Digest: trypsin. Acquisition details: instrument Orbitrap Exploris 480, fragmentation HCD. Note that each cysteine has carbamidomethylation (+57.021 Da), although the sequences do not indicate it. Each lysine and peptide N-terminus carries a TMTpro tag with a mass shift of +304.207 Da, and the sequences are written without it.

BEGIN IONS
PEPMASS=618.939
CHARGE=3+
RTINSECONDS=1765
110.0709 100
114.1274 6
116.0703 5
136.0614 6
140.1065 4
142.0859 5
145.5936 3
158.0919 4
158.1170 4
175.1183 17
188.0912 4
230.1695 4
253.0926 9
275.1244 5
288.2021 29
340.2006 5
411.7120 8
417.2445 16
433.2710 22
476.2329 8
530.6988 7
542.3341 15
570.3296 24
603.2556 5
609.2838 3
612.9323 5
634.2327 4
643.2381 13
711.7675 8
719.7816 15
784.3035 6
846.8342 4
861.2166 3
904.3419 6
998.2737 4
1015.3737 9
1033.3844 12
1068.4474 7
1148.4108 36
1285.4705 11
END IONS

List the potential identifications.
QHHDEY(ph)EDEIR 0.99

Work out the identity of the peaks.
110.0709: immonium H, 158.0919: y1-NH3, 175.1183: y1, 253.0926: HD internal, 275.1244: HH internal, 288.2021: y2, 411.7120: b4²⁺, 417.2445: y3, 433.2710: b1, 476.2329: b5²⁺, 542.3341: a2, 570.3296: b2, 612.9323: precursor-H2O³⁺, 634.2327: y9-H2O²⁺, 643.2381: y9²⁺, 711.7675: y10²⁺, 719.7816: b8²⁺, 784.3035: b9²⁺, 904.3419: y6, 1015.3737: y7-H2O, 1033.3844: y7, 1148.4108: y8, 1285.4705: y9

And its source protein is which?
Carboxypeptidase D (CPD, O75976), residues 1339 to 1349.

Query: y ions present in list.
y1, y2, y3, y6, y7, y8, y9 and y10.